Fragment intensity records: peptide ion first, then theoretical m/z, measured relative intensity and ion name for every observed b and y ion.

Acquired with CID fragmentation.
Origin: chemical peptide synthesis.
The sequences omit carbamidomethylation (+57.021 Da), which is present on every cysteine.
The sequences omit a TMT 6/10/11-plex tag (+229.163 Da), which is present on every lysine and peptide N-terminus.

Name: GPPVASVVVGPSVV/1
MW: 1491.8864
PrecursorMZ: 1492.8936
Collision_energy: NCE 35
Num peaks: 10
580.366 11 b4
651.403 16 b5
738.435 25 b6
837.503 54 b7
936.572 86 b8
1035.640 100 b9
1092.661 48 b10
1206.709 10 y13
1276.746 7 b12
1375.815 17 b13

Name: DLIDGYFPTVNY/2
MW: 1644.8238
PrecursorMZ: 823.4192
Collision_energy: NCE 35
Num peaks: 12
296.124 8 y2
395.193 2 y3
571.365 4 b3
593.293 61 y5
686.392 3 b4
740.361 35 y6
906.477 49 b6
960.446 1 y8
1053.545 100 b7
1075.473 3 y9
1251.646 4 b9
1350.714 31 b10

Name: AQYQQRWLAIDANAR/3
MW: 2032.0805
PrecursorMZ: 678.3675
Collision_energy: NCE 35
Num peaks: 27
301.207 2 b1
360.199 1 y3
429.266 4 b2
431.236 44 y4
502.777 19 b6++
515.277 2 y9++
546.263 6 y5
592.329 3 b3
593.328 3 y10++
595.817 6 b7++
652.359 13 b8++
657.357 20 y11++
659.347 8 y6
687.878 11 b9++
720.388 4 b4
721.387 4 y12++
730.384 12 y7
744.420 9 b10++
801.933 100 b11++
802.918 17 y13++
837.452 9 b12++
843.468 6 y8
848.446 2 b5
866.948 8 y14++
894.473 16 b13++
929.992 15 b14++
1029.548 7 y9

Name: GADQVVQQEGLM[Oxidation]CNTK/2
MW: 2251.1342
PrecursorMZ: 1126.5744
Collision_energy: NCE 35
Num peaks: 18
376.276 12 y1
473.256 100 b3
601.314 38 b4
700.383 62 b5
751.397 25 y4
799.451 75 b6
898.432 25 y5
927.510 50 b7
1055.568 38 b8
1068.538 50 y7
1184.611 62 b9
1197.581 25 y8
1241.632 12 b10
1325.639 25 y9
1354.716 25 b11
1453.698 25 y10
1552.766 25 y11
1779.893 38 y13

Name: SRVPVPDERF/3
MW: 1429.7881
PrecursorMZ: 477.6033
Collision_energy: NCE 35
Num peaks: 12
237.155 4 b2++
286.690 2 b3++
322.187 4 y2
332.158 2 y5++
384.750 4 b5++
433.276 2 b6++
451.230 35 y3
490.790 100 b7++
555.311 14 b8++
663.310 6 y5
768.493 1 b5
859.431 1 y7

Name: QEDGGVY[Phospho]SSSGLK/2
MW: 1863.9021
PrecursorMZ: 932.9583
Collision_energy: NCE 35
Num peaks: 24
358.229 7 b1
376.276 15 y1
487.271 14 b2
489.360 4 y2
546.381 8 y3
602.298 100 b3
603.802 1 y9++
633.413 6 y4
659.320 6 b4
689.826 2 y11++
716.341 6 b5
720.445 6 y5
807.477 9 y6
815.410 12 b6
1050.507 8 y7
1058.439 4 b7
1145.471 2 b8
1149.575 3 y8
1206.597 8 y9
1263.618 86 y10
1376.557 1 b11
1378.645 7 y11
1489.641 14 b12
1507.688 4 y12

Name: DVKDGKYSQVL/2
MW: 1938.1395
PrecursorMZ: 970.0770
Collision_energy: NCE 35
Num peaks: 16
345.197 4 b1
444.266 2 b2
665.919 10 b6++
747.450 16 b7++
748.448 3 y9++
790.966 10 b8++
797.982 91 y10++
801.523 8 b3
854.995 89 b9++
904.530 73 b10++
916.550 100 b4
1023.604 79 y7
1138.631 7 y8
1330.830 1 b6
1495.888 3 y9
1594.957 4 y10

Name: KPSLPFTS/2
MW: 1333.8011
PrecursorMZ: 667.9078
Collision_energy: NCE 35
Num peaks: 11
442.802 33 b4++
451.219 20 y4
491.328 12 b5++
564.863 97 b6++
587.428 54 b1
615.387 100 b7++
651.335 1 y6
748.388 19 y7
771.513 6 b3
884.597 51 b4
1128.718 3 b6

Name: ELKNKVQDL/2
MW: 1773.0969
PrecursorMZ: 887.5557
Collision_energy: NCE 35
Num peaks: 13
359.213 1 b1
650.931 8 b5++
651.911 1 y7++
700.466 11 b6++
708.453 4 y8++
764.495 8 b7++
822.008 100 b8++
829.555 2 b3
831.514 8 y5
943.598 2 b4
945.557 2 y6
1302.815 1 y7
1415.899 1 y8

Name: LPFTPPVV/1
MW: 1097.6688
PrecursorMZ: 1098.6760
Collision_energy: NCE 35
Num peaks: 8
343.254 11 b1
411.260 27 y4
440.307 1 b2
512.308 5 y5
587.375 24 b3
688.423 100 b4
756.429 35 y7
981.597 19 b7

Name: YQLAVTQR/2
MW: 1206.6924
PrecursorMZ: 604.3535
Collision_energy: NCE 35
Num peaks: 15
175.119 8 y1
252.150 1 y4++
303.178 3 y2
393.234 32 b1
404.225 13 y3
503.294 10 y4
521.292 43 b2
574.331 35 y5
634.376 32 b3
687.415 30 y6
705.413 83 b4
804.482 100 b5
815.473 63 y7
905.529 31 b6
1033.588 25 b7